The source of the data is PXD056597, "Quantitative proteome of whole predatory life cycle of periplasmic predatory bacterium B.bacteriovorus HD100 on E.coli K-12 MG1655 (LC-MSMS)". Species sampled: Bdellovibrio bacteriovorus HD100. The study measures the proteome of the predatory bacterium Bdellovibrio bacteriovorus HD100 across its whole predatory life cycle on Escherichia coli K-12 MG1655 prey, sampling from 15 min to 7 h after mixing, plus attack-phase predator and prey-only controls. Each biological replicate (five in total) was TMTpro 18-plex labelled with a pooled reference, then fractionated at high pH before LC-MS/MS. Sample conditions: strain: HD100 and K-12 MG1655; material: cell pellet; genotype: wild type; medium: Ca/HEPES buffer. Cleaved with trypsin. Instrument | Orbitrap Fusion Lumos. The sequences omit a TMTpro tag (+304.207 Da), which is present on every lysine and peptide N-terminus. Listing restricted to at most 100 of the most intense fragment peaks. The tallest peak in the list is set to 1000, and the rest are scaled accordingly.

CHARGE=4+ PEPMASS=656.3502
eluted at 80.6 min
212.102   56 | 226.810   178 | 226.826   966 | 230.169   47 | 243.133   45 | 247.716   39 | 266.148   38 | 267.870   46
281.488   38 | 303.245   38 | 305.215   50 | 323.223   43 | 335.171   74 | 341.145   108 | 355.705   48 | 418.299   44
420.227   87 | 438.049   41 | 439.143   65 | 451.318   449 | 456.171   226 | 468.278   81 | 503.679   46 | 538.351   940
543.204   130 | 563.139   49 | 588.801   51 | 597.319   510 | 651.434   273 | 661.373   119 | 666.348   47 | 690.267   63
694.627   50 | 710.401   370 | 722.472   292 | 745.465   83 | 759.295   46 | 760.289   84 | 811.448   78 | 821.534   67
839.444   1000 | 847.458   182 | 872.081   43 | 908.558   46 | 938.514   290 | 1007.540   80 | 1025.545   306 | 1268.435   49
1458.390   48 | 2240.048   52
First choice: YELEVSPNEDFSSVALSK (prob. 99%)
Modified residues: only the fixed ones; Precursor mass error: -0.2 ppm; Intensity explained: 64%; Cleavages seen: 11 of 17; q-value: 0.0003; Organism: Bdellovibrio bacteriovorus; Stretches of unproven order: P7-S13
Ions assigned: 212.102 [int. PN] | 243.133 [int. EL] | 305.215 [tag ion] | 341.145 [int. PNE] | 451.318 [y1] | 456.171 [int. PNED] | 468.278 [b1] | 538.351 [y2] | 597.319 [b2] | 651.434 [y3] | 690.267 [int. PNEDFS] | 710.401 [b3] | 722.472 [y4] | 811.448 [a4] | 821.534 [y5] | 839.444 [b4] | 938.514 [b5] | 1007.540 [b6-H2O] | 1025.545 [b6]